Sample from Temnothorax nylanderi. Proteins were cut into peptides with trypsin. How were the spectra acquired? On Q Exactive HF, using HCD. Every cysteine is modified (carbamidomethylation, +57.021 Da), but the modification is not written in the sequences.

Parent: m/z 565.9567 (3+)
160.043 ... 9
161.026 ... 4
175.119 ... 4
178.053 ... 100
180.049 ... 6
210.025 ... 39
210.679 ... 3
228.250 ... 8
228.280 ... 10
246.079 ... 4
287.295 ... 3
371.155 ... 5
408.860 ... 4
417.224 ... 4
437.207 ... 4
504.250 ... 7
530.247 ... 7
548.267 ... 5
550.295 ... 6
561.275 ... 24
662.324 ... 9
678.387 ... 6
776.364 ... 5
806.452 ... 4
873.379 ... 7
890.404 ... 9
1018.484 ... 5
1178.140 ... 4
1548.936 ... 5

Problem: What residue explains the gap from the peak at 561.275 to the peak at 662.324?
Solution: The observed gap, 101.049, agrees with the residue mass of threonine (T), 101.048.

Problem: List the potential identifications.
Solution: KPPNQLQNNTGSQNR, confident, 99%

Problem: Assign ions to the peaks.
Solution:
175.119 → y1
417.224 → y3
504.250 → y4
550.295 → PPNQL internal
561.275 → y5
662.324 → y6
678.387 → b6
776.364 → y7
806.452 → b7
873.379 → y8-NH3
890.404 → y8
1018.484 → y9

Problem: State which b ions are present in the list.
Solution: b6 and b7.

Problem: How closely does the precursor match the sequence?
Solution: m/z (calc) = 565.9556; error = +2.0 ppm.